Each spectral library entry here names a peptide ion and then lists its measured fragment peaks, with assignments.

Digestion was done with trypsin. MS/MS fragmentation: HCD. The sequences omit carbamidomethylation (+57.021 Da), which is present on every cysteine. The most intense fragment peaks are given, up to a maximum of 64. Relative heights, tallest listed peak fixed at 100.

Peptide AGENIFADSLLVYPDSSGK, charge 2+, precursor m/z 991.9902
{159.091, 4}
{187.071, 6} = int. GE
{200.140, 6} = int. NI-CO
{201.123, 3} = int. SL
{204.134, 4} = y2+
{226.083, 4} = int. EN-H2O
{228.134, 6} = int. NI
{244.093, 8} = int. EN
{258.108, 7} = b3+
{291.167, 7} = y3+
{300.120, 3} = int. PDS
{301.114, 9} = int. GEN
{314.208, 3} = int. SLL
{326.172, 4}
{327.129, 4}
{339.167, 3}
{355.126, 3} = b4-NH3+
{369.179, 3}
{372.151, 19} = b4+
{378.198, 18} = y4+
{386.203, 3}
{394.180, 3}
{414.199, 4} = int. GENI
{429.232, 3} = int. DSLL
{440.213, 21}
{450.200, 3}
{457.241, 16} = a5+
{462.184, 3}
{468.208, 8} = b5-NH3+
{485.236, 18} = b5+
{493.224, 6} = y5+
{500.275, 4}
{516.248, 3}
{572.268, 8} = y6-H2O+
{587.284, 8}
{590.277, 100} = y6+
{604.309, 4} = a6+
{615.281, 5} = b6-NH3+
{625.254, 3}
{632.301, 6} = b6+
{647.337, 4}
{686.318, 4} = b7-NH3+
{703.340, 3} = b7+
{735.331, 6} = y7-H2O+
{746.409, 3}
{753.340, 75} = y7+
{852.408, 22} = y8+
{887.404, 3}
{888.390, 3}
{905.408, 3}
{906.404, 3}
{965.492, 18} = y9+
{1000.477, 3} = b10-H2O+
{1001.479, 3} = b10-H2O+ isotope
{1019.490, 3}
{1078.582, 6} = y10+
{1079.568, 4}
{1131.577, 4} = b11+
{1165.608, 10} = y11+
{1169.570, 3}
{1280.634, 15} = y12+
{1351.671, 17} = y13+
{1498.743, 22} = y14+
{1499.742, 24} = y14+ isotope
Assignment confidence: 99%

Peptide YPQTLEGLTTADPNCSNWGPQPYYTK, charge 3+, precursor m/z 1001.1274
{147.113, 12} = y1+
{159.092, 14} = immonium W
{212.102, 16} = int. PN
{226.118, 22} = int. PQ
{233.128, 11} = a2+
{248.160, 28} = y2+
{261.123, 18} = b2+
{283.141, 7} = int. GPQ
{309.155, 10}
{327.167, 10} = y5-H2O++
{367.198, 7}
{372.132, 10} = int. PNC
{389.177, 8} = b3+
{411.223, 34} = y3+
{424.186, 12} = int. PYY
{520.266, 8}
{525.229, 6}
{543.257, 5}
{548.262, 9}
{569.295, 9} = int. PQTLE
{573.206, 8} = int. PNCSN
{574.290, 7} = y4+
{603.312, 7} = b5+
{635.294, 8}
{653.330, 6} = y5-H2O+
{671.339, 100} = y5+
{732.359, 18} = b6+
{739.402, 5}
{741.378, 6}
{759.284, 12} = int. PNCSNW
{789.377, 11} = b7+
{790.370, 5}
{796.899, 5}
{850.384, 23}
{856.378, 9} = y14++
{856.882, 11} = y14++ isotope
{857.907, 7}
{874.468, 8} = a8+
{884.448, 8} = b8-H2O+
{896.454, 31} = y7+
{902.460, 17} = b8+
{935.472, 8} = y8-H2O+
{936.459, 6}
{953.471, 71} = y8+
{963.468, 25}
{985.505, 8} = b9-H2O+
{1003.515, 8} = b9+
{1039.518, 44}
{1041.553, 6}
{1139.557, 21} = y9+
{1175.590, 11} = b11+
{1253.591, 11} = y10+
{1254.605, 13}
{1272.614, 6} = b12-H2O+
{1276.641, 10}
{1290.621, 44} = b12+
{1340.626, 13} = y11+
{1375.702, 7}
{1454.717, 7}
{1455.732, 7}
{1500.661, 7} = y12+
{1501.680, 9}
{1711.766, 7} = y14+
{1712.752, 10}
Assignment confidence: 99%

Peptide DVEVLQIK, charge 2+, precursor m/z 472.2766
{142.086, 8}
{147.113, 5} = y1+
{159.092, 5}
{169.097, 5}
{175.119, 3}
{178.086, 1}
{183.113, 3}
{185.165, 2} = int. VL-CO
{187.108, 100} = a2+
{201.123, 6} = int. VE-CO
{213.160, 2} = int. VL
{214.155, 2} = int. LQ-CO
{215.102, 18} = b2+
{223.107, 4}
{229.118, 8} = int. VE
{242.149, 16} = int. LQ
{260.197, 12} = y2+
{324.191, 5}
{341.218, 8} = int. VLQ
{342.198, 4}
{344.145, 8} = b3+
{361.182, 4}
{370.245, 7} = y3-H2O+
{371.228, 9} = y3-NH3+
{388.255, 8} = y3+
{452.251, 4}
{453.246, 2}
{470.260, 9} = int. EVLQ
{501.339, 18} = y4+
{508.252, 9}
{583.353, 2}
{600.406, 13} = y5+
{694.329, 8}
{711.441, 7} = y6-H2O+
{729.449, 33} = y6+
{781.361, 9}
Assignment confidence: 99%